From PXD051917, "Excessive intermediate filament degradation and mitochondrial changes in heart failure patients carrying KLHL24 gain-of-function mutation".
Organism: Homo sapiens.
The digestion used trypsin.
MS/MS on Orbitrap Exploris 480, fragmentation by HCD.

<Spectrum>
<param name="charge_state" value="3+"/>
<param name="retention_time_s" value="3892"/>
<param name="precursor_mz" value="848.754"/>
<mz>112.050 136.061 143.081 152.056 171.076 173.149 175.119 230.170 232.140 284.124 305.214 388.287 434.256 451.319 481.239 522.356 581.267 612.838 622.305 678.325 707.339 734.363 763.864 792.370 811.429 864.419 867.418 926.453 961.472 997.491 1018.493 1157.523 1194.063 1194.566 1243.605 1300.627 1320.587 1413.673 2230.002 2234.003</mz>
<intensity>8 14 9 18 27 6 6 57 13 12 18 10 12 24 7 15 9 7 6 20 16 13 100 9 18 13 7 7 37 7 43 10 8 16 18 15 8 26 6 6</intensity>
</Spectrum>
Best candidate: [+304.2071]-EEDNK[+304.2071]YC[+57.0215]ADC[+57.0215]EAK[+304.2071]
Chance of being right: 0.99
Bond coverage: 10 of 12; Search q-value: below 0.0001; Species: Homo sapiens; Stretches of unproven order: E2-D3, C10-E11
Identified fragments:
mz,ion
451.32,y1
522.36,y2
811.43,y4
926.45,y5
997.49,y6
1157.52,y7
1320.59,y8
434.26,b1
678.33,b3
792.37,b4
612.84,b5^2+
867.42,b9^2+
305.21,whole tag